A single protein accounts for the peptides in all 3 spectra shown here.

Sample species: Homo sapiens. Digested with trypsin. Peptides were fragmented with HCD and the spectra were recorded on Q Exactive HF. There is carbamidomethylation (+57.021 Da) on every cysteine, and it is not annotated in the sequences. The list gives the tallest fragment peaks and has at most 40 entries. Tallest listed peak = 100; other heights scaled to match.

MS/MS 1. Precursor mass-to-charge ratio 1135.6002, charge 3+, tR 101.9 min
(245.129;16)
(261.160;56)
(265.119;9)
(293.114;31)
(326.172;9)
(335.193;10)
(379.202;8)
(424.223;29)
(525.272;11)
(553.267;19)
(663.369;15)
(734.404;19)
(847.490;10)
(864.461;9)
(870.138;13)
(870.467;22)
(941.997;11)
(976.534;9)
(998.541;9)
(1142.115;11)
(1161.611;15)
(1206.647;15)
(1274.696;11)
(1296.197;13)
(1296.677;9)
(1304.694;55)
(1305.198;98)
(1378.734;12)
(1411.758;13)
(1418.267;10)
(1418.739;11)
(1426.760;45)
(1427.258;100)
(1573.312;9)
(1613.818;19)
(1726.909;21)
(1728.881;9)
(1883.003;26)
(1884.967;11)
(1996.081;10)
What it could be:
- FLYEPFPVESSLLGVLSDHLNAEIAGGTITSK [99%]
Assigned peaks: 1427.258 is y28++ 13C | 1305.198 is y26++ 13C | 261.160 is b2 | 1304.694 is y26++ | 1426.760 is y28++ | 293.114 is internal YE | 424.223 is b3 | 1883.003 is y19 | 1726.909 is y17 | 734.404 is y8 | 1613.818 is y16 | 553.267 is b4 | 245.129 is internal PF | 1206.647 is y24++ | 1161.611 is y12 | 663.369 is y7 | 1411.758 is y14 | 1142.115 is y23++ | 1274.696 is y13 | 941.997 is y19++ | 525.272 is a4 | 335.193 is y3 | 1996.081 is y20 | 847.490 is y9 | 326.172 is internal PVE | 998.541 is y20++ | 265.119 is internal YE-CO | 976.534 is y10

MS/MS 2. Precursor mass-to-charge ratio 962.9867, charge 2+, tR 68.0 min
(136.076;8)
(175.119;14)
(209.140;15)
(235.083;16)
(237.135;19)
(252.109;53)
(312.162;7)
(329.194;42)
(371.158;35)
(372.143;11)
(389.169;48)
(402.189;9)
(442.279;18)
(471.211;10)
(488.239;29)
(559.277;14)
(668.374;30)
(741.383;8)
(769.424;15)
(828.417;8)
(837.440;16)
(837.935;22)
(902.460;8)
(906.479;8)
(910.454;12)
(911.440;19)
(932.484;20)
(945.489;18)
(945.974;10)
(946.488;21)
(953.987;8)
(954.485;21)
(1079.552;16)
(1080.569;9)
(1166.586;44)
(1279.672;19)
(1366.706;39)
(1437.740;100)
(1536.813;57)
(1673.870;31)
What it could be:
- NHHVASLSFYTPEIPGR [99%]
Assigned peaks: 1437.740 is y13 | 1536.813 is y14 | 252.109 is b2 | 389.169 is b3 | 1166.586 is y10 | 329.194 is y3 | 1366.706 is y12 | 371.158 is b3-H2O | 1673.870 is y15 | 668.374 is y6 | 488.239 is b4 | 837.935 is y15++ 13C | 954.485 is prec-NH3++ | 932.484 is y8 | 1279.672 is y11 | 237.135 is internal HV | 442.279 is y4 | 837.440 is y15++ | 235.083 is b2-NH3 | 1079.552 is y9 | 769.424 is y7 | 209.140 is internal HV-CO | 559.277 is b5 | 175.119 is y1 | 372.143 is b3-NH3 | 471.211 is b4-NH3 | 953.987 is prec-H2O++ | 136.076 is imm(Y) | 741.383 is b7-H2O | 828.417 is b8-H2O

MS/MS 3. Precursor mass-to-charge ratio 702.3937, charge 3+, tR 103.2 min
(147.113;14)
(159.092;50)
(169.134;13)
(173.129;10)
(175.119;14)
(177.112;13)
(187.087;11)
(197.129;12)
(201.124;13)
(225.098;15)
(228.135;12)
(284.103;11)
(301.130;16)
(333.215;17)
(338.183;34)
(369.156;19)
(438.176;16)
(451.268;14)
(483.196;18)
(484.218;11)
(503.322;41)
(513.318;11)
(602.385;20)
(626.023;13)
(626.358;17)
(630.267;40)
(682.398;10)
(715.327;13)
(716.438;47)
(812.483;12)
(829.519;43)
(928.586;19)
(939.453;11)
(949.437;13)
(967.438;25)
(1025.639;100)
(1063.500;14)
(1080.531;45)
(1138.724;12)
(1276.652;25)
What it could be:
- [Gln->pyro-Glu]-QAWNFLSHLPVINVGISVK [99%]
Assigned peaks: 1025.639 is y10 | 159.092 is imm(W) | 716.438 is y7 | 1080.531 is b9 | 829.519 is y8 | 503.322 is y5 | 630.267 is b5 | 338.183 is internal LSH | 967.438 is b8 | 1276.652 is b11 | 602.385 is y6 | 928.586 is y9 | 369.156 is b3 | 483.196 is b4 | 333.215 is y3 | 301.130 is internal WN | 225.098 is internal SH | 147.113 is y1 | 1063.500 is b9-NH3 | 451.268 is internal LSHL | 201.124 is internal LS | 169.134 is internal PV-CO | 949.437 is b8-H2O | 1138.724 is y11 | 197.129 is internal PV | 812.483 is y8-NH3 | 228.135 is internal IN | 484.218 is b8++ | 939.453 is a8 | 513.318 is y10++ | 173.129 is internal LS-CO

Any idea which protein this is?
Activating signal cointegrator 1 complex subunit 3 (ASCC3, Q8N3C0).